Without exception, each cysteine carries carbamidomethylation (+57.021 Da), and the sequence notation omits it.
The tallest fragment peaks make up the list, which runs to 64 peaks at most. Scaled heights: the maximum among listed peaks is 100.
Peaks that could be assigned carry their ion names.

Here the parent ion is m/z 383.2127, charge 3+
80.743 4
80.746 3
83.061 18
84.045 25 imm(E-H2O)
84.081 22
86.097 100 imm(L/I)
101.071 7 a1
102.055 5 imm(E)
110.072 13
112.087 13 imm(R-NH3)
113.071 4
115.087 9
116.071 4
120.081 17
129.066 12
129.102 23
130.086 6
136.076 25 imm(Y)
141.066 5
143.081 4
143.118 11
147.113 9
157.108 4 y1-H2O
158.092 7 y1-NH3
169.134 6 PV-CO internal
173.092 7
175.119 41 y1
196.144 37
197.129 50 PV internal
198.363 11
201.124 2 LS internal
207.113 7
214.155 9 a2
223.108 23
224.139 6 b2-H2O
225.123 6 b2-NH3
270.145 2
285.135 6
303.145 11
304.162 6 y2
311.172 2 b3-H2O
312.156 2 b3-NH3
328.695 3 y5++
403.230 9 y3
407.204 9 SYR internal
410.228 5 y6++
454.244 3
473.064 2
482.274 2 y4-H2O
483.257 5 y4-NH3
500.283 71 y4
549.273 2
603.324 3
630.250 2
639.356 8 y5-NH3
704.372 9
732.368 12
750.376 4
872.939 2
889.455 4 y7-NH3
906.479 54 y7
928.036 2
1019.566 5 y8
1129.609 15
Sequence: QLSYRPVER
Match probability: 99%
Modified residues: none
Chemical formula: C50H82N16O15
Theoretical neutral mass: 1146.6146 Da
Precursor error: +1.5 ppm
Backbone bonds with an ion: 8 of 8
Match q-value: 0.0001
Residues the ladder does not order: none

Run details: The specimen is from Schistosoma mansoni. Recorded for this sample: material: esophageal fragment; time: adult, 45 days after mouse infection. Protease for the digest: trypsin.